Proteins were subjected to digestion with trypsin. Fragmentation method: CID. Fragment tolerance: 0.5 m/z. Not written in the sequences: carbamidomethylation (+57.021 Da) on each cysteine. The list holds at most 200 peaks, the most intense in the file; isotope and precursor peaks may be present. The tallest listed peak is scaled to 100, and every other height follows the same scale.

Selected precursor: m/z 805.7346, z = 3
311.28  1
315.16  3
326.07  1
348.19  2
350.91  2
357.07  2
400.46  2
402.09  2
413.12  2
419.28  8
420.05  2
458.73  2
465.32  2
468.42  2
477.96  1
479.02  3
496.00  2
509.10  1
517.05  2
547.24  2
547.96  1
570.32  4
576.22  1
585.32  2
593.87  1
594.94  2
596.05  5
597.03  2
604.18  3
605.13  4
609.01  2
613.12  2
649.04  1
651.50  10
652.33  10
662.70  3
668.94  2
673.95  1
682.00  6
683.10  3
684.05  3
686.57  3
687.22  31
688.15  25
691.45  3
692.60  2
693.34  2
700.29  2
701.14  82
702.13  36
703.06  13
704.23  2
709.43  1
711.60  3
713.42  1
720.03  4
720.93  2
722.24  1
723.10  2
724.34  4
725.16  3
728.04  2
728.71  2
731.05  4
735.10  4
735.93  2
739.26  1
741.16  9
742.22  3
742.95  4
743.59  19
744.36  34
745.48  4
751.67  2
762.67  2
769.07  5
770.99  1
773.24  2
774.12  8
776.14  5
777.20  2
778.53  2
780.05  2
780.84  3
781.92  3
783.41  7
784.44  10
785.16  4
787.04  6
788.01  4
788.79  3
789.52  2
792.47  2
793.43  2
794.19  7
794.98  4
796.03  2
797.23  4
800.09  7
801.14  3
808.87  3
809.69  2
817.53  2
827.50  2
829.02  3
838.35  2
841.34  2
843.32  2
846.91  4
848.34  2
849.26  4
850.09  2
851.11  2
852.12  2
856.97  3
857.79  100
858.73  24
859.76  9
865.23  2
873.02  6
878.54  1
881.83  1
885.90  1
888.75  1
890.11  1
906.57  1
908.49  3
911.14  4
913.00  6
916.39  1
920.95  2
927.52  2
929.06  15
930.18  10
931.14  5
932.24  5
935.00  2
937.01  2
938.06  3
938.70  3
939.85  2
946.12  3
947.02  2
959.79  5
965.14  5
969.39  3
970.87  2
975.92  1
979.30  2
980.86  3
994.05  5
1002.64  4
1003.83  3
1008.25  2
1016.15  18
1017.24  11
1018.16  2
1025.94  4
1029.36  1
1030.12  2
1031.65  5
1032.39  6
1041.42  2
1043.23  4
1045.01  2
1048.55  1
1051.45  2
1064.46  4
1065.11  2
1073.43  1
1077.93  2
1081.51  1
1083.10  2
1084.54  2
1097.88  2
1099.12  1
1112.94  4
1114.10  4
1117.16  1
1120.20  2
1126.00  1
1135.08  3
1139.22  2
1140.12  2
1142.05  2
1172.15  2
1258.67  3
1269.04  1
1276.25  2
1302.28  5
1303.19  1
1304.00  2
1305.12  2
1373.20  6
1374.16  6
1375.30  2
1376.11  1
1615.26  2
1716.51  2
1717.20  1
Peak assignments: 701.14 y6 | 800.09 y7 | 682.00 b7 | 769.07 b8 | 1139.22 b11 | 1302.28 b12 | 651.50 b12(2+) | 687.22 b13(2+) | 857.79 b16(2+) | 741.16 a8 | 743.59 y13(2+) or b14(2+) | 929.06 b9 or y8 | 702.13 y6+i | 801.14 y7+i | 1140.12 b11+i | 1303.19 b12+i
Ranked matches: {"SPTAPDLSCPLYAIEVPSEVNR": "strong"}
Modifications: only the fixed ones
Calculated mass: 2414.1788 Da
Matched intensity: 35%
Backbone bonds with an ion: 7 of 21
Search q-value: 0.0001
Measured neutral mass: 2414.182 Da
Order not fixed by the main ion series: S1-L7, C9-L11, I14-E15, P17-R22